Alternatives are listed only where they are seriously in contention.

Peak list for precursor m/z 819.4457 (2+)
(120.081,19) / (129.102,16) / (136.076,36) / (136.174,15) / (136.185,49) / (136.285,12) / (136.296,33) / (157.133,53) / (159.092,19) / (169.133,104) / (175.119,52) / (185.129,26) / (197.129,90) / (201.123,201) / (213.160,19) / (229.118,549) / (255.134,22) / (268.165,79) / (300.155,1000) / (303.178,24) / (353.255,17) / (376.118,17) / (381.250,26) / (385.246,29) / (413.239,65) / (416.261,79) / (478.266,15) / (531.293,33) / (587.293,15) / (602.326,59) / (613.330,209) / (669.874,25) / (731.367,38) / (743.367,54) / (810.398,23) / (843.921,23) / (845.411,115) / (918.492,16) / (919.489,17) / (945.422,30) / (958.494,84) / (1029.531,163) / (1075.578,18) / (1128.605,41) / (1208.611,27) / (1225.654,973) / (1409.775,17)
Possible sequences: {"DIAIPVALNEADIQR": "high"}
Modifications: none
Error: -1.0 ppm
Bond coverage: 13 of 14
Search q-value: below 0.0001
Species: Paracoccus denitrificans
Residues whose order the peaks leave open: D1-I2
Ions assigned: {"175.12": "y1", "303.18": "y2", "416.26": "y3", "531.29": "y4", "602.33": "y5", "731.37": "y6", "845.41": "y7", "958.49": "y8", "1029.53": "y9", "1128.61": "y10", "1225.65": "y11", "613.33": "y11²⁺", "669.87": "y12²⁺", "1409.78": "y13", "229.12": "b2", "300.16": "b3", "413.24": "b4", "201.12": "a2", "385.25": "a4", "157.13": "int IA-CO", "169.13": "int PV-CO", "185.13": "int IA", "197.13": "int PV", "268.17": "int PVA", "381.25": "int AIPV"}

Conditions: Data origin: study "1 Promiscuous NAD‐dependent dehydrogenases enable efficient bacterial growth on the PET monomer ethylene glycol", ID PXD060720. This one is from Paracoccus denitrificans SD1. Sample conditions: material: cells. Peptides were generated by digestion with trypsin. Measured on Orbitrap Exploris 480 (HCD).